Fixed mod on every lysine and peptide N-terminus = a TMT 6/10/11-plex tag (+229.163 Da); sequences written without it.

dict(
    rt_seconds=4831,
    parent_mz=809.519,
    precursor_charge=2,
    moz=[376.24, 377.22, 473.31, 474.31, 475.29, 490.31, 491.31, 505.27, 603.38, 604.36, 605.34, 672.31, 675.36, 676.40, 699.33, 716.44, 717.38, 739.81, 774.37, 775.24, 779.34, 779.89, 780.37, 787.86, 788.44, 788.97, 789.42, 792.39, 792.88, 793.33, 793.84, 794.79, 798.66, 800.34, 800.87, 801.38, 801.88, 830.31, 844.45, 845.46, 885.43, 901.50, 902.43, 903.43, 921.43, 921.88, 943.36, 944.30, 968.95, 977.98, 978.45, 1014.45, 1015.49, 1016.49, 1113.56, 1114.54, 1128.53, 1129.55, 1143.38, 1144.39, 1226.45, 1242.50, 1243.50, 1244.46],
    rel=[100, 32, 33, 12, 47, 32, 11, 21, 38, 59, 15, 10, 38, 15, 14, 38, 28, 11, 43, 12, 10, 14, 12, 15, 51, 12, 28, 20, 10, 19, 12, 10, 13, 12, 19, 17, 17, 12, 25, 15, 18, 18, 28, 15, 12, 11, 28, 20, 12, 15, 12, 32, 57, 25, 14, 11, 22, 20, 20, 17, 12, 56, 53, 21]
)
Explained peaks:
376.24 → y1 +K
505.27 → y2 +E
604.36 → y3 +V
774.37 → y5 +GL
902.43 → y6 +Q
1015.49 → y7 +L
1128.53 → y8 +L
490.31 → b2 +FL
603.38 → b3 +L
716.44 → b4 +L
844.45 → b5 +Q
901.50 → b6 +G
1014.45 → b7 +L
1113.56 → b8 +V
1242.50 → b9 +E
885.43 → y6-NH3
699.33 → y4-H2O or b4-NH3
800.34 → precursor-H2O^2
491.31 → b2 iso1
605.34 → y3 iso1
775.24 → y5 iso1
845.46 → b5 iso1
903.43 → y6 iso1
1016.49 → y7 iso1
1114.54 → b8 iso1
1243.50 → b9 iso1
Likeliest peptide: FLLLQGLVEK - firm, 99%
Modified residues: only the fixed ones; Bond coverage: 8 of 9; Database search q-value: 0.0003; Organism: Homo sapiens; Precursor neutral mass: 1617.023 Da

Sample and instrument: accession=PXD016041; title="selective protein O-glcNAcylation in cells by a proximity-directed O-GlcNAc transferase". Source species: Homo sapiens. TMT-labelled desalted peptides; nanoAcquity C18 trap and BEH C18 column, 120 min acetonitrile gradient; Orbitrap Fusion, HCD top-20 with oxonium-ion-triggered EThcD. Peptides were produced with trypsin as the protease. Mass spectrometer LTQ Orbitrap, fragmentation CID. Fragment m/z values are accurate only to about 0.5.